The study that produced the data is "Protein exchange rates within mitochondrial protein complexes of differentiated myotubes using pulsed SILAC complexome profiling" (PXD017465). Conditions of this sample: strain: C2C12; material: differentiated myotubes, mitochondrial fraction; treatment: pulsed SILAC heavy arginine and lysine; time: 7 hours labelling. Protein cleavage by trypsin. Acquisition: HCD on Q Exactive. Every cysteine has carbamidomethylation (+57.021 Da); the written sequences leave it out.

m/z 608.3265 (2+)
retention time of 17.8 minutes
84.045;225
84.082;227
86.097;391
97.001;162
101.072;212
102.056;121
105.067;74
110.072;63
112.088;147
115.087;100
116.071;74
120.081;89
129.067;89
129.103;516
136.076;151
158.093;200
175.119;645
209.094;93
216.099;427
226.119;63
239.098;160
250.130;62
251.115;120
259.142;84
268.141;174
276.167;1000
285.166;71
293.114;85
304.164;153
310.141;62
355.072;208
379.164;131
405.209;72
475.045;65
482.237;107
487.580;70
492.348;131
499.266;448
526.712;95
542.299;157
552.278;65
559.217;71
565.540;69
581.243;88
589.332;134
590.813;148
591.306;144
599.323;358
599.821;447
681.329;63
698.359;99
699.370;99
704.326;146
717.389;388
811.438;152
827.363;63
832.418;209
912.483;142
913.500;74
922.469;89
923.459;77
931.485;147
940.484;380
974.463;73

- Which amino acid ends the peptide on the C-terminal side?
  Arginine, symbol R.

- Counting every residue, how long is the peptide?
  10 residues in total.

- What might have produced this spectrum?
  - QRVDQALETR | very strong, 99%

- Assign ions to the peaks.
  175.12: y(1), 276.17: y(2), 405.21: y(3), 589.33: y(5), 717.39: y(6), 832.42: y(7), 931.49: y(8), 285.17: b(2), 499.27: b(4), 698.36: b(6), 811.44: b(7), 940.48: b(8), 158.09: y(1)-NH3, 259.14: y(2)-NH3, 268.14: b(2)-NH3, 482.24: b(4)-NH3, 681.33: b(6)-NH3, 922.47: b(8)-H2O, 923.46: b(8)-NH3, 101.07: a(1), 599.32: parent-H2O^2, 84.05: imm(E-H2O), 86.10: imm(L/I), 102.06: imm(E), 112.09: imm(R-NH3), 599.82: parent-H2O^2 13C

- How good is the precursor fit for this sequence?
  Error +1.4 ppm vs. calculated m/z 608.3257.

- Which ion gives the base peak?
  The peak at m/z 276.167 is the ion y(2), which here means the last 2 residues (TR), charge 1+.